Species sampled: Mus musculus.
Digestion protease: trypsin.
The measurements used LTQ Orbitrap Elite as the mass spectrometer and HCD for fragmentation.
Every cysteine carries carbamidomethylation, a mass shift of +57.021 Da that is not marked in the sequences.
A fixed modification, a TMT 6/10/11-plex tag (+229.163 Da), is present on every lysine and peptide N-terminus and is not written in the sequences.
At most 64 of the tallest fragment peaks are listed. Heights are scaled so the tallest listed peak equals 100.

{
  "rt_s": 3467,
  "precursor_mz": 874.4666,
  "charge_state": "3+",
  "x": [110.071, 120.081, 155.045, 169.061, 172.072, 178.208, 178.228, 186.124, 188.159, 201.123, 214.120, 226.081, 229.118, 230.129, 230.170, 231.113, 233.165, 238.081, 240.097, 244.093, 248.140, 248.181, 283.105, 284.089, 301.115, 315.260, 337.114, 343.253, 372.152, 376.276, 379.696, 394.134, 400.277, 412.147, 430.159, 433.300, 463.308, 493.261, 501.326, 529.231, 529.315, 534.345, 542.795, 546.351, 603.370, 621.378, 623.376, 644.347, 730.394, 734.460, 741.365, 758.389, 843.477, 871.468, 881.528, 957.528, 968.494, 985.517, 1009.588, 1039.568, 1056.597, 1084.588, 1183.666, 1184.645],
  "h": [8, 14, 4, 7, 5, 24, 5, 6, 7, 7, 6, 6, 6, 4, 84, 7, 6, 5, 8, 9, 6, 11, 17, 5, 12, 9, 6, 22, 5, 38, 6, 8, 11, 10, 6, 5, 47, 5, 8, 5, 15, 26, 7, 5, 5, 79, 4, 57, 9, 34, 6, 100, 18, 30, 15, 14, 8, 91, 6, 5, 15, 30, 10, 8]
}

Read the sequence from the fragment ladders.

The 3+ precursor at m/z 874.4666 corresponds to a neutral mass of 2620.378 Da.

y series read C-terminus first; origin at water plus a proton (19.018):
y1 376.276: +357.258 = K(+229.16)
y2 463.308: +87.032 = S
y3 534.345: +71.037 = A
y4 621.378: +87.033 = S
y5 734.460: +113.082 = L/I
y6 881.528: +147.068 = F
y7 1009.588: +128.060 = Q
From the last y ion to the whole peptide (MH+): 1611.80 = a gap of unknown composition

b series (read from the N-terminus; start 1.007, a proton):
b1 343.253: +342.246 = L/I with the terminal +229.16
b2 400.277: +57.024 = G
b3 529.315: +129.038 = E
b4 644.347: +115.032 = D
b5 758.389: +114.042 = N
b6 871.468: +113.079 = L/I
b7 985.517: +114.049 = N
b8 1084.588: +99.071 = V
b9 1183.666: +99.078 = V

Across the two ladders, b 1183.666 to the complement of y 1009.588: 429.14 = a gap of unknown composition

Result: LGEDNLNVV<gap 429.14>QFLSASK, incomplete where a mass is shown. Read L as L or I.

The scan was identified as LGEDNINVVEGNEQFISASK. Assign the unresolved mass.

EGNE weighs 429.150, for the gap of 429.14.
Calculated mass 2620.375 Da; observed 2620.378 Da.

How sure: firm, 99%
Peak assignments: immonium F at 120.081, GN internal at 172.072, NV-CO internal at 186.124, IS internal at 201.123, NV internal at 214.120, NE-H2O internal at 226.081, VE internal at 229.118, whole tag at 230.170, NE internal at 244.093, EGN-H2O internal at 283.105, EGN internal at 301.115, a(1) at 315.260, b(1) at 343.253, NEQ internal at 372.152, y(1) at 376.276, b(2) at 400.277, EGNE internal at 430.159, y(2) at 463.308, a(3) at 501.326, b(3) at 529.315, y(3) at 534.345, y(4)-H2O at 603.370, y(4) at 621.378, b(4) at 644.347, a(5) at 730.394, y(5) at 734.460, b(5)-NH3 at 741.365, b(5) at 758.389, a(6) at 843.477, b(6) at 871.468, y(6) at 881.528, b(7)-NH3 at 968.494, b(7) at 985.517, y(7) at 1009.588, b(8) at 1084.588, b(9) at 1183.666